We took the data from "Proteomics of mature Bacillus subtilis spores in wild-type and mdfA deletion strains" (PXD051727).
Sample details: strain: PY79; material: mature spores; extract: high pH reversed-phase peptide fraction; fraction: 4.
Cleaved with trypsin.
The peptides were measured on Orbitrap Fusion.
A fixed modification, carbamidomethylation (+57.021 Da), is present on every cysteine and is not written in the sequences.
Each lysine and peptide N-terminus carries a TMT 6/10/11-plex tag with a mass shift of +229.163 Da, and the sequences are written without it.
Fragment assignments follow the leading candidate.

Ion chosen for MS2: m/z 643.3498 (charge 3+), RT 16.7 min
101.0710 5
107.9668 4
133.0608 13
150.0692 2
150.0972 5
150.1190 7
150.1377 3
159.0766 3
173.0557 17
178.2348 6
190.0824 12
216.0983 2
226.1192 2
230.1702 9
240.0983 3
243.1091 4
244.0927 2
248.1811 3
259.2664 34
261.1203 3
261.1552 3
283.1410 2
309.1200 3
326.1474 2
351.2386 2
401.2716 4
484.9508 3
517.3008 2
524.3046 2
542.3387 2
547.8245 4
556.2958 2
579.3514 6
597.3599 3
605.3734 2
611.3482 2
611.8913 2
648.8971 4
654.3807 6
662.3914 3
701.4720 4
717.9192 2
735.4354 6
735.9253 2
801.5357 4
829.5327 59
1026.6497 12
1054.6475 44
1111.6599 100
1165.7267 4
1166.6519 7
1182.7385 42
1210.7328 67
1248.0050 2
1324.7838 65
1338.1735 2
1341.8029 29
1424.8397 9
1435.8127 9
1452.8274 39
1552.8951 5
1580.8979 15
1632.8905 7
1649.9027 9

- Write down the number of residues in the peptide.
  14 residues.

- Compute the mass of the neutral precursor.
  1927.028 Da, i.e. (m/z − 1.00728) × 3.

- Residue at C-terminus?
  Residue: asparagine (N).

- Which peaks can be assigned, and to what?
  [(101.0710, "Q immonium"), (133.0608, "y(1)"), (159.0766, "internal SA"), (173.0557, "y(2)-NH3"), (190.0824, "y(2)"), (216.0983, "internal QS"), (226.1192, "internal QP"), (230.1702, "intact tag"), (243.1091, "y(3)-H2O"), (244.0927, "y(3)-NH3"), (261.1203, "y(3)"), (283.1410, "internal PQG"), (351.2386, "b(2)^2"), (547.8245, "b(6)-NH3^2"), (597.3599, "b(7)-NH3^2"), (654.3807, "b(8)-NH3^2"), (701.4720, "b(2)"), (717.9192, "b(9)-H2O^2"), (801.5357, "a(3)"), (829.5327, "b(3)"), (1026.6497, "a(5)"), (1054.6475, "b(5)"), (1111.6599, "b(6)"), (1182.7385, "a(7)"), (1210.7328, "b(7)"), (1324.7838, "b(8)"), (1424.8397, "a(9)"), (1435.8127, "b(9)-NH3"), (1452.8274, "b(9)"), (1552.8951, "a(10)"), (1580.8979, "b(10)"), (1649.9027, "b(11)-H2O")]

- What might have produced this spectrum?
  NKQPQGVNQQSAGN (confidence 99%)

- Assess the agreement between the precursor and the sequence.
  m/z (calc) = 643.3499; error = -0.1 ppm.

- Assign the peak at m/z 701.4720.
  Ion: b(2). m/z: 701.4720. Corresponds to the first 2 residues (NK), charge 1+.

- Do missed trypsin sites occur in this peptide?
  1 missed: after K2.